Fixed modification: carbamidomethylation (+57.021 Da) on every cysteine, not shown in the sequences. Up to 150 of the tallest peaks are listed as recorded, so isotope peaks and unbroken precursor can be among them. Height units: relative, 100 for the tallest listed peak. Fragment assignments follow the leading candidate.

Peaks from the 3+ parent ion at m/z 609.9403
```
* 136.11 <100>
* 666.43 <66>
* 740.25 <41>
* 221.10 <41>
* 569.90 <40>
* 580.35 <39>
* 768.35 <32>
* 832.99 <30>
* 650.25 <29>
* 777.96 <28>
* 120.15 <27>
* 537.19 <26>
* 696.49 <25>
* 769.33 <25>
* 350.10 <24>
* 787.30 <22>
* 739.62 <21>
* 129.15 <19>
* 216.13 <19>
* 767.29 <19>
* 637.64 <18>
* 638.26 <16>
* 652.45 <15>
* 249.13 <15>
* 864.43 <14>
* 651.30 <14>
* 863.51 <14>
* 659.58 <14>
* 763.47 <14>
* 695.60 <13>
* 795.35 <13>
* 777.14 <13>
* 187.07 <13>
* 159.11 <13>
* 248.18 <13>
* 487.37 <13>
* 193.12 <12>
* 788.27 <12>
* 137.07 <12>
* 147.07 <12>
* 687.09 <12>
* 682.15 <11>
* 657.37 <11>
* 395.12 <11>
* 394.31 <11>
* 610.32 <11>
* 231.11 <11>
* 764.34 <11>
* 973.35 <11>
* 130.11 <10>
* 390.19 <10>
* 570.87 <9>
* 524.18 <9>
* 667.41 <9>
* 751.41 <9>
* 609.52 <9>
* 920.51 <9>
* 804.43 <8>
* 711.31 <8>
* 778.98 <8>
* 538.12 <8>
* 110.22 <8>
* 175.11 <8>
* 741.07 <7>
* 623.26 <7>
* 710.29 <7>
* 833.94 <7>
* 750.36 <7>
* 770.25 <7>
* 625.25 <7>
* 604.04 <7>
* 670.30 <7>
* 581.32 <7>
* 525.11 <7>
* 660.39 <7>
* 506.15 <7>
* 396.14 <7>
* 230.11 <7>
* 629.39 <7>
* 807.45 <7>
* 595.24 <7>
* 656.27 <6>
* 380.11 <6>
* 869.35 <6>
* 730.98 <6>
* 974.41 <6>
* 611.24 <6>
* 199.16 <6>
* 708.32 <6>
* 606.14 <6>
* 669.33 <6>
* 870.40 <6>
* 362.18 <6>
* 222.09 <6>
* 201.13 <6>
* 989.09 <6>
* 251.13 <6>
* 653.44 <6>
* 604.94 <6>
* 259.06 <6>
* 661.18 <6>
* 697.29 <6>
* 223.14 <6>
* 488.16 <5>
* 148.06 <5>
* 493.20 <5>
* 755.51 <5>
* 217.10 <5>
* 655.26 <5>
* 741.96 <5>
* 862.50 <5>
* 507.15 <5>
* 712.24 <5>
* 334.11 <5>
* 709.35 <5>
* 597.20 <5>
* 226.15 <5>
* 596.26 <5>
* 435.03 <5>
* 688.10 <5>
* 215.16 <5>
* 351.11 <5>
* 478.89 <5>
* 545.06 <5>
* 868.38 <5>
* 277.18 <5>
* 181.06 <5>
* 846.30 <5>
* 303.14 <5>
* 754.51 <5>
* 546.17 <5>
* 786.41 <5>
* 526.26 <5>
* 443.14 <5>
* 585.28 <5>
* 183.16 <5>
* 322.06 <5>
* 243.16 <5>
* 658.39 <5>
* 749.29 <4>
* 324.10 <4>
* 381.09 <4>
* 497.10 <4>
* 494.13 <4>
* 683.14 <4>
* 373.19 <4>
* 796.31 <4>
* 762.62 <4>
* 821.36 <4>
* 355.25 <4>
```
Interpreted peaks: 136.11 = immonium Y, 666.43 = y12^2, 740.25 = y13^2, 221.10 = b2, 580.35 = y10^2, 832.99 = y15^2, 650.25 = y6, 120.15 = immonium F, 537.19 = y5, 350.10 = b3, 787.30 = y7, 651.30 = y6 isotope, 763.47 = b13^2, 159.11 = immonium W, 487.37 = y8^2, 193.12 = a2, 788.27 = y7 isotope, 394.31 = y7^2, 973.35 = y8, 390.19 = y4, 804.43 = y14^2, 538.12 = y5 isotope, 175.11 = y1, 974.41 = y8 isotope, 351.11 = b3 isotope, 303.14 = y3, 322.06 = a3, 497.10 = b4
Top candidate: YGEFGN(deam)GEWHLFSGAR
Est. probability: 0.98
Competing matches: none in contention
Formula: C84H110N22O25; Monoisotopic mass: 1826.8012 Da; Share of listed intensity explained: 36%; From protein: Telomerase Cajal body protein 1 homolog (WDR79, Q6NL34); Residues: 388-403; Residues the ladder does not order: G5-N6, G7-E8, G14-A15

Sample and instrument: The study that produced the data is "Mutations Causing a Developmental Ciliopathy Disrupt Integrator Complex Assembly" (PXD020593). Organisms in this study: Drosophila melanogaster and Homo sapiens. The sample: strain: S2. Cleavage enzyme: trypsin. Mass spectrometer: Orbitrap Fusion. Fragment masses are of low resolution, good to about 0.5 m/z.